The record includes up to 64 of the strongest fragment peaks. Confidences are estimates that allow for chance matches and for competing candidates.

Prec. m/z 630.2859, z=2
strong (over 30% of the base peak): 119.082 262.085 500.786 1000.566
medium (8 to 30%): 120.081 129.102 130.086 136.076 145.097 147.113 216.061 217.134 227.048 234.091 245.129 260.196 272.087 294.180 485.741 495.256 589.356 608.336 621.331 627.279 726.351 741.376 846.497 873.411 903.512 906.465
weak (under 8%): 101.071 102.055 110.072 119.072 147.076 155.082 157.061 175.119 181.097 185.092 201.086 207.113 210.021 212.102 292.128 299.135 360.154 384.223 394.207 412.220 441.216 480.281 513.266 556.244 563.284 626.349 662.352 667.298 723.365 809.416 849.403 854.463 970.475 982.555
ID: SSDPFVADM[Oxidation]FK [high]
Mods: oxidation on M9
Formula: C56H82N12O19S
Precursor error: +2.6 ppm
Explained intensity: 24%
Bond coverage: 8 of 10
Order not fixed by the main ion series: S1-D3
Fragment assignments: {"120.081": "imm. F", "129.102": "y1-18", "130.086": "y1-17", "147.076": "a2", "147.113": "y1", "157.061": "b2-18", "272.087": "b3-18", "294.180": "y2", "441.216": "y3", "485.741": "y8^2+", "556.244": "y4", "563.284": "y5-64", "627.279": "y5", "662.352": "y6-64", "726.351": "y6", "809.416": "y7-64", "873.411": "y7", "906.465": "y8-64", "970.475": "y8"}

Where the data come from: Proteins were subjected to digestion with trypsin. Mass spectrometer Q Exactive HF-X, fragmentation HCD.